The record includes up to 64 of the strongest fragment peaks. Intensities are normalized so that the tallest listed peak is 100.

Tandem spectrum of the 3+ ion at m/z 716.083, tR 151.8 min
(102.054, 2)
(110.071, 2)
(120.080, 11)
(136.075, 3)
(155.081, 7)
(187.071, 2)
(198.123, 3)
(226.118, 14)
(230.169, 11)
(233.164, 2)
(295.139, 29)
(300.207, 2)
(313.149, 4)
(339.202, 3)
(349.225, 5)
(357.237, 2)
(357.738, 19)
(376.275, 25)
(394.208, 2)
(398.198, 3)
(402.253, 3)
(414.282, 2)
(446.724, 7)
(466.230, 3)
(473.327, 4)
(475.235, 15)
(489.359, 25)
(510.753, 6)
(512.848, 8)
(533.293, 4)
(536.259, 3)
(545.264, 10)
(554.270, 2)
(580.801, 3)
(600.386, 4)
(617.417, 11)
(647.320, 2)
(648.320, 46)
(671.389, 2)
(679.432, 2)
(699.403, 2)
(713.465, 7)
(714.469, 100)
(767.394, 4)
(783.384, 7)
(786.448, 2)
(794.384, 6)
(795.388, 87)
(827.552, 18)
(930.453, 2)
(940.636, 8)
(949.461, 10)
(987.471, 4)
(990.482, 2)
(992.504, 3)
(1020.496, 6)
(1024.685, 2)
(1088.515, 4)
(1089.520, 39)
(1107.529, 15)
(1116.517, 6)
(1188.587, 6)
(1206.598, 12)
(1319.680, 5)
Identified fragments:
ion	m/z
y(1) +K[TMT6plex]	376.275
y(2) +L	489.359
y(3) +Q	617.417
y(4) +P	714.469
y(4)++	357.738
y(5) +L	827.552
y(5)++	414.282
y(6) +I	940.636
b(2) +[TMT6plex]-TA	402.253
b(3) +M	533.293
b(4) +D	648.320
b(5) +F	795.388
b(7) +PG	949.461
b(8) +A	1020.496
b(9) +S	1107.529
b(10) +V	1206.598
b(11) +I	1319.680
y(3)-NH3	600.386
y(4)-NH3++	349.225
b(9)-H2O	1089.520
b(10)-H2O	1188.587
a(5)	767.394
a(8)	992.504
int. PG	155.081
int. PQ-CO	198.123
int. PQ	226.118
int. PGAS	313.149
int. LPQ	339.202
F immonium	120.080
cleaved tag	230.169
Top hit: [TMT6plex]-TAMDFPGASVILPQLK[TMT6plex]
Assignment confidence: 0.99
Theoretical neutral mass: 2145.2273 Da
Protein match: Aminomethyltransferase (AMT, A0ABI7ZV58)
Protein positions: 298-313

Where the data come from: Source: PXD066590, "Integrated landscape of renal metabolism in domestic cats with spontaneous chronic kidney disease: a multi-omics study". Organism of origin: Felis catus. The study profiles metabolic reprogramming in the kidneys of domestic cats with spontaneous chronic kidney disease, comparing healthy controls, early-stage (IRIS 1/2) and late-stage (IRIS 3/4) CKD. Renal cortex and medulla proteomes were measured with TMT 6-plex multiplexing, with pooled reference channels in every set, alongside serum metabolomics and tissue RNA-seq. Sample conditions: material: kidney cortex. Enzymatic digestion was performed using trypsin. Source instrument: Orbitrap Fusion Lumos.